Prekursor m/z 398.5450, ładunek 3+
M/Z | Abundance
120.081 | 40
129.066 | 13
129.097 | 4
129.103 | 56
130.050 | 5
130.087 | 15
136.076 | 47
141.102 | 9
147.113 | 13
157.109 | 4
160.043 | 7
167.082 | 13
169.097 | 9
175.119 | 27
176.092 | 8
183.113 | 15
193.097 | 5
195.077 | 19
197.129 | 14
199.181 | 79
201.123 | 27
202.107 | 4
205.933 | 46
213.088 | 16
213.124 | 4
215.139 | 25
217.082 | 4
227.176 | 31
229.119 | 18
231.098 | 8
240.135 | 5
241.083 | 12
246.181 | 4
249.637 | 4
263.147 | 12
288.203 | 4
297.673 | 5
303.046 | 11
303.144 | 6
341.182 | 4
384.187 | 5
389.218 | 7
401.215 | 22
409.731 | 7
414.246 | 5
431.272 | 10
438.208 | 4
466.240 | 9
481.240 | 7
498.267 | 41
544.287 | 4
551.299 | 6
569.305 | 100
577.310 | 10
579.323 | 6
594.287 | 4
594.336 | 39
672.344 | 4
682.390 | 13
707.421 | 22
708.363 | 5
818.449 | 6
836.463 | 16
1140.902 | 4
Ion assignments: 129.103 [y_1-H2O]; 130.087 [y_1-NH3]; 136.076 [imm. Y]; 147.113 [y_1]; 231.098 [a_2]; 241.083 [b_2-H2O]; 297.673 [y_4(2+)]; 409.731 [y_6-H2O(2+)]; 414.246 [y_3-NH3]; 431.272 [y_3]; 577.310 [y_4-NH3]; 594.336 [y_4]; 707.421 [y_5]; 818.449 [y_6-H2O]; 836.463 [y_6]
Sequences that fit: {"EEVEIYRQK": 0.99}
Modified residues: none
Molecular formula: C52H84N14O18
Precursor error: +3.7 ppm
Share of listed intensity explained: 27%
Cleavages seen: 5 of 8
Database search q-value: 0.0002
Protein: Apolipoprotein A-I (APOA1, P15497)
Position in protein: 133-141
Precursor neutral mass: 1192.613 Da

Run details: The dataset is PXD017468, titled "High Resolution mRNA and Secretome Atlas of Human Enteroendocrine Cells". The sample is from Homo sapiens. Experimental condition: material: organoid conditioned medium; treatment: forskolin; dose: 10 µM; time: 24 h secretion after 5 days differentiation; extract: 10 kDa filtrate, endogenous peptides. enzyme=trypsin. MS/MS on Q Exactive HF, fragmentation by HCD.